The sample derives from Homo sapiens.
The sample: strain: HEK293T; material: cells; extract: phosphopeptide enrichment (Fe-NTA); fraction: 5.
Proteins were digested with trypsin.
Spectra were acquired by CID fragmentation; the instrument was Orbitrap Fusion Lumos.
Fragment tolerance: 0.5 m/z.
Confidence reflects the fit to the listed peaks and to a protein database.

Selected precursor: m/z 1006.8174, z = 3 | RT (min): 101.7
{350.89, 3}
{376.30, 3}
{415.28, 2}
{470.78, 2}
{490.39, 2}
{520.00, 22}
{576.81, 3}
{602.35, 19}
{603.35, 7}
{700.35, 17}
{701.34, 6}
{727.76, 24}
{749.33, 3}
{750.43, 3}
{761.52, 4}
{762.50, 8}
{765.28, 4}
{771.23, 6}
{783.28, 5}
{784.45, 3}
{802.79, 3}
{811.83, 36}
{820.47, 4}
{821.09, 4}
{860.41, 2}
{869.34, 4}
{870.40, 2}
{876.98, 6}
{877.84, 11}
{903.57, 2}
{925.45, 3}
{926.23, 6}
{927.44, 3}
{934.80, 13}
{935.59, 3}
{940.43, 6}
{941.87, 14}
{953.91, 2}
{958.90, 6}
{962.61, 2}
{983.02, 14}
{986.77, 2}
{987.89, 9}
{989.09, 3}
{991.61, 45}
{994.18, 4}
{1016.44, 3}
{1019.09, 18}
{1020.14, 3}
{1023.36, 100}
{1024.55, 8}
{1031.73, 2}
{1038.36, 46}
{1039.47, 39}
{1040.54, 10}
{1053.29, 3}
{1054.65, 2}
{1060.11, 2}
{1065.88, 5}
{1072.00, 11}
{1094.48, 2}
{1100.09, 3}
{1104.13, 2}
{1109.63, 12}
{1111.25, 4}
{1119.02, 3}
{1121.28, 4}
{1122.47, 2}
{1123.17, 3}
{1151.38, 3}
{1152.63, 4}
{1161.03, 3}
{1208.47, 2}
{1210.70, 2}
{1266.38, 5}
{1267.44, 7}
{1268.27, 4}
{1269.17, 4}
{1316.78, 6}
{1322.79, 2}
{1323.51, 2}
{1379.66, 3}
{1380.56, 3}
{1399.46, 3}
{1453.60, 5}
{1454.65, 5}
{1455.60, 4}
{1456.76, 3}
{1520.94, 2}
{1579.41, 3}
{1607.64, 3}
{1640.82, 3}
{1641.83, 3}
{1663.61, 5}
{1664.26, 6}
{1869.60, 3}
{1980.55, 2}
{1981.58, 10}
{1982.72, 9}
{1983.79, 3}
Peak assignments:
1038.36  y7
811.83  b13-H2O(2+)
727.76  b11(2+)
520.00  y7(2+)
602.35  y3 or b4
934.80  b15(2+)
1109.63  b19-H2O(2+)
876.98  b14(2+)
1454.65  b11 13C
1453.60  b11
820.47  b13(2+)
1379.66  y10
1380.56  y10 13C
749.33  b5
376.30  y1
470.78  y7-H3PO4(2+)
860.41  b6-NH3
Candidates, best first:
  (+229.16)-DASVFQDESNMSVLDIPSAT(+79.97)PEK(+229.16) (prob. 95%)
PTMs: a TMT 6/10/11-plex tag on the N-terminus, phosphorylation on T20 and a TMT 6/10/11-plex tag on K23
Calculated monoisotopic mass: 3017.4346 Da
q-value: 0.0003
Measured neutral mass: 3017.430 Da